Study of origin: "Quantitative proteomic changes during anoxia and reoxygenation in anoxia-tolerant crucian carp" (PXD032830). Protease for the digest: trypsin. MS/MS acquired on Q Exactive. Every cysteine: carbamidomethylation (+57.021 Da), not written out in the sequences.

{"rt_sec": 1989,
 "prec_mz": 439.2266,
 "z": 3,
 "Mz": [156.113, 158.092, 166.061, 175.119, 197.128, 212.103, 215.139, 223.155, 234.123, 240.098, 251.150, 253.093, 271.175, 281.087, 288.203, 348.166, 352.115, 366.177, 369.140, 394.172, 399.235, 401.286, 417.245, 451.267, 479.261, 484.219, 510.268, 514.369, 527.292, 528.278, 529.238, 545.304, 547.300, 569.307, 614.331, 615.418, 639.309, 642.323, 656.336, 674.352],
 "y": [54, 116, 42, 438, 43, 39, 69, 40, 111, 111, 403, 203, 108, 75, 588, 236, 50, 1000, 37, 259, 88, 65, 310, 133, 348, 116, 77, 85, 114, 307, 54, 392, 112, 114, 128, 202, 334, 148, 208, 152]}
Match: LHDLYEQEIR (confidence 99%)
Modifications: none
Chemical formula: C58H90N16O19
Mass error: +0.9 ppm
Share of listed intensity explained: 73%
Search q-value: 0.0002
Precursor neutral mass: 1314.658 Da
Residues whose order the peaks leave open: L1-H2
Peak identities:
366.177  b3
288.203  y2
175.119  y1
251.150  b2
545.304  y4
479.261  b4
417.245  y3
528.278  y4-NH3
348.166  b3-H2O
656.336  y5-H2O
253.093  int HD
674.352  y5
642.323  b5
451.267  a4
614.331  a5
158.092  y1-NH3
527.292  y4-H2O
271.175  y2-NH3
399.235  y3-H2O
529.238  int HDLY
223.155  a2